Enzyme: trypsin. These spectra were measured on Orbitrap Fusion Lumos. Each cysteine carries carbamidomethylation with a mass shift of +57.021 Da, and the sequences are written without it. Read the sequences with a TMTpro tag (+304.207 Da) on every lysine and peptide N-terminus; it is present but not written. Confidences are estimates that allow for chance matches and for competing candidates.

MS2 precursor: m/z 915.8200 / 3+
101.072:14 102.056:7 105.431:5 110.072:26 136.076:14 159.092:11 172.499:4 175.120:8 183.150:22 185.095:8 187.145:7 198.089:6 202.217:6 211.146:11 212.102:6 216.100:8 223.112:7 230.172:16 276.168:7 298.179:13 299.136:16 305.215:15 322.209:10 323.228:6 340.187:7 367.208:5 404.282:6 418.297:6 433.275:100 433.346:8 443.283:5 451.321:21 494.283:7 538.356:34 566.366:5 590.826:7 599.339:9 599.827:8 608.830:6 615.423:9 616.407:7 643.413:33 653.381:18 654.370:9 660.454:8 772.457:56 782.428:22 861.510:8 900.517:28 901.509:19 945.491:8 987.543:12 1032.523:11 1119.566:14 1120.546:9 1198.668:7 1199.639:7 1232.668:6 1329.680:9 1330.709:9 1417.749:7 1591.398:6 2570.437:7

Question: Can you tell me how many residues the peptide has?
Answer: It has 19 residues.

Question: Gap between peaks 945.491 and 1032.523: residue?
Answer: They sit 87.032 apart, and that matches serine (S) (residue mass 87.032).

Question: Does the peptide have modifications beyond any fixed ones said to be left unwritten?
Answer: No reportable modification.

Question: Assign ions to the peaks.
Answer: 101.072 [immonium Q]; 102.056 [immonium E]; 136.076 [immonium Y]; 183.150 [int PL-CO]; 185.095 [int SP]; 198.089 [int QS-H2O]; 211.146 [int PL]; 216.100 [int QS]; 298.179 [int ISP]; 305.215 [whole tag]; 340.187 [int PLE]; 433.275 [b1]; 451.321 [y1]; 538.356 [y2]; 615.423 [a3]; 643.413 [b3]; 653.381 [y3]; 772.457 [b4]; 782.428 [y4]; 900.517 [b5]; 945.491 [y5]; 987.543 [b6]; 1032.523 [y6]; 1119.566 [y7]; 1199.639 [b8-NH3]

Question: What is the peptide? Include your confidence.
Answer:
1. QPLEQSQTISPLSSYEDSK (confidence 99%)

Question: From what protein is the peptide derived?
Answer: Zinc finger protein 148 (Znf148, Q61624), residues 403 to 421; number of other genes with the same peptide: 1.

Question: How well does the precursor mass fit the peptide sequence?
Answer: The error is +0.6 ppm relative to the theoretical m/z of 915.8195.

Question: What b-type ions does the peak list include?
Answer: b1, b3, b4, b5 and b6.

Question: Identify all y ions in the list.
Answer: y1, y2, y3, y4, y5, y6 and y7.